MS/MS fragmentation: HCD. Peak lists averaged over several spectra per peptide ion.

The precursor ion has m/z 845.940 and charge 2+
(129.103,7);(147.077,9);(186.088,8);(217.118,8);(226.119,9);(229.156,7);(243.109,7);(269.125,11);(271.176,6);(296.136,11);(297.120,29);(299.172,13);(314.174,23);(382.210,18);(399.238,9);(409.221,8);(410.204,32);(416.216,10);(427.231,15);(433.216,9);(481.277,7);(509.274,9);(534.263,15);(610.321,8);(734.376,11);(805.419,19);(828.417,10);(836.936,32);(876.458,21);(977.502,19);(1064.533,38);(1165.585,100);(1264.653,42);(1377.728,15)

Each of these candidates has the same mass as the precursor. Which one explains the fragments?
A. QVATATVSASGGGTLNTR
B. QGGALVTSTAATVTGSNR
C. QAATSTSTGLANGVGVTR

Candidate B.

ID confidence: high
Assignments: 433.216 -> y4 | 534.263 -> y5 | 734.376 -> y7 | 805.419 -> y8 | 876.458 -> y9 | 977.502 -> y10 | 1064.533 -> y11 | 1165.585 -> y12 | 1264.653 -> y13 | 1377.728 -> y14 | 186.088 -> b2 | 243.109 -> b3 | 427.231 -> b5 | 296.136 -> b4-H2O | 297.120 -> b4-NH3 | 409.221 -> b5-H2O | 410.204 -> b5-NH3 | 509.274 -> b6-NH3 | 610.321 -> b7-NH3 | 399.238 -> a5 | 836.936 -> precursor-H2O^2 | 299.172 -> int GGAL